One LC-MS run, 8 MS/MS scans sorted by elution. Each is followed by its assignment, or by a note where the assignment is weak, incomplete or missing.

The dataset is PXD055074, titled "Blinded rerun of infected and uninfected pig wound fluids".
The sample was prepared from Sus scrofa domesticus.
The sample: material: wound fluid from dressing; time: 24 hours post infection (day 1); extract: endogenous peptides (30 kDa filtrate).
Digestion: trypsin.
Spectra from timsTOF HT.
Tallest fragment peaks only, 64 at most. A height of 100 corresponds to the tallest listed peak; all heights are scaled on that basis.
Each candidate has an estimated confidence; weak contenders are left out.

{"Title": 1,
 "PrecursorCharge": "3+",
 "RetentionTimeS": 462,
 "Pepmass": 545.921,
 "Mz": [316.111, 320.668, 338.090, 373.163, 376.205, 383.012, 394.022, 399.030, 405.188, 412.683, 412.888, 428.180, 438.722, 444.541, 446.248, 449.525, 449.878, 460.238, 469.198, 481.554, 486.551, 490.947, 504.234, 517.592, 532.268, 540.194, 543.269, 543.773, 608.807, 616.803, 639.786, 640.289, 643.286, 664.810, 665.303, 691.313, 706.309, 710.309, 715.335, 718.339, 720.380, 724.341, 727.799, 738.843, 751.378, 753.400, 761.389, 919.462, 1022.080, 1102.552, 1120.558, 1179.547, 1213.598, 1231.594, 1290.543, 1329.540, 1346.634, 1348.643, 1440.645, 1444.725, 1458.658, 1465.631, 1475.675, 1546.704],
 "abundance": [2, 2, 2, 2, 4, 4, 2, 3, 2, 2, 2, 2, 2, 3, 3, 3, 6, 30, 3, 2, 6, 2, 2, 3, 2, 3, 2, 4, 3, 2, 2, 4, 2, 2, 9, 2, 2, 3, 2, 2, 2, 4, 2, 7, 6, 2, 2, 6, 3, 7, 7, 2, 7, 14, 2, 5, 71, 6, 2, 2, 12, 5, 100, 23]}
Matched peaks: none
Suggested sequence: none found

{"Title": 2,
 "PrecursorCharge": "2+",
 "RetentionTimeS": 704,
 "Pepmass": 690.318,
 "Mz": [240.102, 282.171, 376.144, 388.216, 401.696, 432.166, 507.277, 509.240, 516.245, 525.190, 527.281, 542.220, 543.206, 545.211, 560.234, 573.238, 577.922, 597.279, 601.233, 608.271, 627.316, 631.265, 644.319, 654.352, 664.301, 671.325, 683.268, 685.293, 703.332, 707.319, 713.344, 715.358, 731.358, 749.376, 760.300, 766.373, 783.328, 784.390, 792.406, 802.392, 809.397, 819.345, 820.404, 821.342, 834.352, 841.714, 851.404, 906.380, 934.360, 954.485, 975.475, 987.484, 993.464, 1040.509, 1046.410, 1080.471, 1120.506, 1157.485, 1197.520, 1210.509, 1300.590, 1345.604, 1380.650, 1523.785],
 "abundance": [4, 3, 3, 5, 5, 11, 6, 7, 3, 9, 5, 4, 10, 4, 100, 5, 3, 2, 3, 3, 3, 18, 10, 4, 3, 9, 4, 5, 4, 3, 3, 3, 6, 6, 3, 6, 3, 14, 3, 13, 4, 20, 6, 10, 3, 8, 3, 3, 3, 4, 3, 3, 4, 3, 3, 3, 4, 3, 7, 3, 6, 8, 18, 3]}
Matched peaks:
- 376.144: y3
- 560.234: y5
- 631.265: y6
- 819.345: y8
- 906.380: y9
- 749.376: b8
- 820.404: b9
- 542.220: y5-H2O
- 543.206: y5-NH3
- 644.319: b7-H2O
- 731.358: b8-H2O
- 802.392: b9-H2O
- 792.406: a9
Suggested sequence: VSISSSTSAPSDNQ - 90%
Mods: none
Molecular formula: C54H90N16O26
Backbone bonds with an ion: 5 of 13
Stretches of unproven order: V1-S5, T7-S8, P10-S11, D12-Q14

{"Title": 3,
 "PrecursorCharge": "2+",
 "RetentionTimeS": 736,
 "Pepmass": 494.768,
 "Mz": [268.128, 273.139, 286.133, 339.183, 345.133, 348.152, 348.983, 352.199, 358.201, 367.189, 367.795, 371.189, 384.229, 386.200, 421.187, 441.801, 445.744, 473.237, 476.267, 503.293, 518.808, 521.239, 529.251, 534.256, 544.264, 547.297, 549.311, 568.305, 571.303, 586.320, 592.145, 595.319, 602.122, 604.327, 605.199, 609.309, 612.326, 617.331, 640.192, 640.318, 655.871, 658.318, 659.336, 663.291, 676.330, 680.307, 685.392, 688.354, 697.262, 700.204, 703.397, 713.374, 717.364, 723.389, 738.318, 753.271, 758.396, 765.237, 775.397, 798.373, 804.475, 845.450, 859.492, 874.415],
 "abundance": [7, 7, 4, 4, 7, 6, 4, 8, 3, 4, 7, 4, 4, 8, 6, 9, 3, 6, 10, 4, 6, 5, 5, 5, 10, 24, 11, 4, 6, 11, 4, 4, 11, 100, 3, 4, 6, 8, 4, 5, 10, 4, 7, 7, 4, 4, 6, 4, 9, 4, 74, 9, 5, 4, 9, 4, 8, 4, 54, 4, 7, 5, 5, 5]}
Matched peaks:
- 476.267: y4
- 547.297: y5
- 604.327: y6
- 703.397: y7
- 352.199: y7(2+)
- 859.492: y9
- 286.133: b3
- 612.326: b7
- 586.320: y6-H2O
- 685.392: y7-H2O
- 268.128: b3-H2O
- 367.189: b4-H2O
Suggested sequence: EGVVGAVEKT - 99%
Mods: none
Molecular formula: C42H73N11O16
Backbone bonds with an ion: 6 of 9
Stretches of unproven order: G2-V3, E8-T10

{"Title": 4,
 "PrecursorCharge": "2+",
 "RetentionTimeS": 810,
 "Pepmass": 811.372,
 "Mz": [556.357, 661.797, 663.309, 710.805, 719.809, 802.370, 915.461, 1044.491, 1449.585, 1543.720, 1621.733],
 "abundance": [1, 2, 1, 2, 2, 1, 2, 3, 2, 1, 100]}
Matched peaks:
- 556.357: y5
- 915.461: y8
- 1044.491: y9
- 661.797: y11(2+)
- 710.805: y12-NH3(2+)
- 802.370: precursor-H2O(2+)
- 1621.733: precursor
Suggested sequence: AIDYDEDEDGRPKV - 90%
Mods: none
Molecular formula: C68H104N18O28
Backbone bonds with an ion: 4 of 13
Stretches of unproven order: A1-D3, Y4-D5, D7-D9, G10-V14

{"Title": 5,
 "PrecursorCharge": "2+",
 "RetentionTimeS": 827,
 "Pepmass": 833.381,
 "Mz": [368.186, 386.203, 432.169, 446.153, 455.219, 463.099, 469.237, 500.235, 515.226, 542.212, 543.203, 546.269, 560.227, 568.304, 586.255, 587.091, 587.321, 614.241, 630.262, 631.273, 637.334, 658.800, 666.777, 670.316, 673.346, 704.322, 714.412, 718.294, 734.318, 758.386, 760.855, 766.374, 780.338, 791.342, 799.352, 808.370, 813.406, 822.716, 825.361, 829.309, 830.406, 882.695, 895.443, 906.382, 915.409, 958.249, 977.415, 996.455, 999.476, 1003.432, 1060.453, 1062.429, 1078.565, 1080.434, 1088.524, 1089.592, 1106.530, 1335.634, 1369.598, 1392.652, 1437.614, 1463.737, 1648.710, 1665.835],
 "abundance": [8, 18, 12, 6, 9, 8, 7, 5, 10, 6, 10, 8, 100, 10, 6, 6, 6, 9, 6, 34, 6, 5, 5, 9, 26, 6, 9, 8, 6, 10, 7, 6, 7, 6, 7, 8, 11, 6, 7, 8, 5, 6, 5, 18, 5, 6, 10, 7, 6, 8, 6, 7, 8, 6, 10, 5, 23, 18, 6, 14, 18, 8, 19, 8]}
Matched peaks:
- 560.227: y5
- 631.273: y6
- 718.294: y7
- 906.382: y9
- 1080.434: y11
- 386.203: b4
- 673.346: b7
- 1106.530: b12
- 446.153: y4-NH3
- 542.212: y5-H2O
- 543.203: y5-NH3
- 614.241: y6-NH3
- 1062.429: y11-H2O
- 368.186: b4-H2O
- 455.219: b5-H2O
- 568.304: b6-H2O
- 1088.524: b12-H2O
Suggested sequence: QSAVSISSSTSAPSDNQ - 85%
Mods: none
Molecular formula: C65H108N20O31
Backbone bonds with an ion: 7 of 16
Stretches of unproven order: Q1-V4, S5-I6, S9-T10, P13-Q17

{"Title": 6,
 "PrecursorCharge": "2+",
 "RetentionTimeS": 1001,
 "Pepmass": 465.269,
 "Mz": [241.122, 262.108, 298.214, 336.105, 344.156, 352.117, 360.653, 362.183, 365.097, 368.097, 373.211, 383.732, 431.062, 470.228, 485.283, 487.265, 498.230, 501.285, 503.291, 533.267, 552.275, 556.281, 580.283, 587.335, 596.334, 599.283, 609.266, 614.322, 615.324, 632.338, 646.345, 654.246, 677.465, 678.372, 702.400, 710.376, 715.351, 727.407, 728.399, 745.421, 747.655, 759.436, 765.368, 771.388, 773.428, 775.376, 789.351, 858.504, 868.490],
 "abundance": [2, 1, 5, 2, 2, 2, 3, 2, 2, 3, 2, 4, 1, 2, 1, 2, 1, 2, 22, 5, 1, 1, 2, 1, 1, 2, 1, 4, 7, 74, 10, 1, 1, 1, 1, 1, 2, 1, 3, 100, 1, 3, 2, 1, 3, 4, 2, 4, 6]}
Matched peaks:
- 503.291: y4
- 632.338: y5
- 745.421: y6
- 373.211: y6(2+)
- 858.504: y7
- 298.214: b3
- 485.283: y4-H2O
- 614.322: y5-H2O
- 727.407: y6-H2O
- 728.399: y6-NH3
Suggested sequence: ALLETRQV - 98%
Mods: none
Molecular formula: C40H72N12O13
Backbone bonds with an ion: 4 of 7
Stretches of unproven order: T5-V8

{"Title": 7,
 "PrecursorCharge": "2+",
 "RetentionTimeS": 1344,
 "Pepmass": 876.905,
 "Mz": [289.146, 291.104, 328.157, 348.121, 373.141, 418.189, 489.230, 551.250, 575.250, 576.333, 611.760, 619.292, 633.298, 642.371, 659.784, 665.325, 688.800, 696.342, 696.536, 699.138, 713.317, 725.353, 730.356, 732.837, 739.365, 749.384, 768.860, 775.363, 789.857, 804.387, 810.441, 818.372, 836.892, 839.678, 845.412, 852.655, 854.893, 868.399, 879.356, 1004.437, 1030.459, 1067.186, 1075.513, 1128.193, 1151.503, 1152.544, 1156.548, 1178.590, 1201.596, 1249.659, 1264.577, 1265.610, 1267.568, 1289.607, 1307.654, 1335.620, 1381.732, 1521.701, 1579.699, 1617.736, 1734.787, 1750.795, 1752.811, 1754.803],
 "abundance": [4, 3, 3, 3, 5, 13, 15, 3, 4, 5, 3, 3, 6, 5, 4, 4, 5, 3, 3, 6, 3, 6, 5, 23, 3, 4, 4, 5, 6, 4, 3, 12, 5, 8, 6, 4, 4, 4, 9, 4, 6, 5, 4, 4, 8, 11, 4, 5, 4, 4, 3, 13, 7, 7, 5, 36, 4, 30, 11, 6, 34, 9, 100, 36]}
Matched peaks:
- 289.146: y4
- 418.189: y5
- 489.230: y6
- 749.384: y8
- 348.121: b3
- 575.250: b5
- 818.372: b7
- 1004.437: b9
- 1151.503: b10
- 1264.577: b11
- 1335.620: b12
- 732.837: b13(2+)
- 1521.701: b14
- 789.857: b15(2+)
- 1289.607: y13-NH3
- 1617.736: b16-H2O
- 868.399: precursor-NH3(2+)
- 1752.811: precursor
Suggested sequence: M(ox)AEVQDKGEFLAEGGGV - 99%
Mods: oxidation on M1
Molecular formula: C74H117N19O28S
Backbone bonds with an ion: 10 of 16
Stretches of unproven order: M1-E3, V4-Q5, D6-K7, G8-E9, G16-V17

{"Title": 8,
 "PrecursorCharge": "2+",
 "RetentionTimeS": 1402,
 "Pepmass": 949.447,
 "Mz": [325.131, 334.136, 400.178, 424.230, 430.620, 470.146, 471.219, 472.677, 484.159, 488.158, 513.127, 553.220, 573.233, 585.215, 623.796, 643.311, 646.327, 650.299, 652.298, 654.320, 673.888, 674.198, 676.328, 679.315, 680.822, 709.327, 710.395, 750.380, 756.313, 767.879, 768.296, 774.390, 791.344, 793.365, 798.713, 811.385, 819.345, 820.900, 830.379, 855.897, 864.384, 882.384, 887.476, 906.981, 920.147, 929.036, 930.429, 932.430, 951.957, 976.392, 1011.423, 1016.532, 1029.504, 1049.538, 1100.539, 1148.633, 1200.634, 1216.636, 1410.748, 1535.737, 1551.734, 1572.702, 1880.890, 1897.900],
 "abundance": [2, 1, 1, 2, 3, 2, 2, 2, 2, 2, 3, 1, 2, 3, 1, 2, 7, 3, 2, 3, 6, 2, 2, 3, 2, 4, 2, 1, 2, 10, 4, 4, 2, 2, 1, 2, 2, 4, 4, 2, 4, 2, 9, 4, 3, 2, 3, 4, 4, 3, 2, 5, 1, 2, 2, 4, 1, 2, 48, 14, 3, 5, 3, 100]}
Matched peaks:
- 646.327: y6
- 774.390: y7
- 887.476: y8
- 1016.532: y9
- 1216.636: y11
- 1410.748: y13
- 488.158: b4
- 585.215: b5
- 882.384: b8
- 1011.423: b9
- 710.395: y7-CH4SO
- 470.146: b4-H2O
- 864.384: b8-H2O
- 1897.900: precursor
Suggested sequence: EENDPPTVELQGGLM(ox)PR - 85% / EENDPPTVELQGGLMP(ox)R - 5%
Too few site-determining ions to place the modification firmly.
Mods: oxidation on M15
Molecular formula: C79H128N22O30S
Backbone bonds with an ion: 7 of 16
Taxon: Sus scrofa
Stretches of unproven order: E1-D4, T7-V8, G12-R17